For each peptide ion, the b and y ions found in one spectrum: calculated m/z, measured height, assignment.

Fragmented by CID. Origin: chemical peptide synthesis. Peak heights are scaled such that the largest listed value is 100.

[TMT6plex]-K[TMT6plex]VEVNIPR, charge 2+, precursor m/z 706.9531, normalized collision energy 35
272.17	10	y2
385.26	3	y3
457.81	4	b4²⁺
499.30	4	y4
514.83	100	b5²⁺
571.37	32	b6²⁺
587.43	25	b1
598.37	43	y5
619.90	12	b7²⁺
686.50	29	b2
727.41	6	y6
815.54	33	b3
826.48	20	y7
914.61	5	b4
1028.65	25	b5
1141.73	30	b6
1238.79	13	b7

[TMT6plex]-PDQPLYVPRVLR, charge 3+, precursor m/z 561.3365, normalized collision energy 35
175.12	12	y1
288.20	3	y2
320.72	8	y5²⁺
370.25	8	y6²⁺
387.27	5	y3
442.25	100	b2
451.78	5	y7²⁺
508.32	5	y8²⁺
543.37	6	y4
570.31	63	b3
620.88	83	y10²⁺
640.43	32	y5
648.37	13	b9²⁺
667.36	2	b4
678.39	6	y11²⁺
697.90	17	b10²⁺
739.49	5	y6
754.45	67	b11²⁺
780.45	30	b5
902.56	5	y7
943.51	16	b6
1015.64	2	y8
1042.58	5	b7
1112.69	3	y9

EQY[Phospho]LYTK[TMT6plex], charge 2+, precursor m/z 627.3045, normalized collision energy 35
376.28	47	y1
377.24	10	y4²⁺
477.32	100	y2
498.75	5	y5²⁺
501.14	3	b3
562.78	2	y6²⁺
614.22	4	b4
640.39	48	y3
753.47	12	y4
777.29	4	b5
878.33	3	b6
996.50	7	y5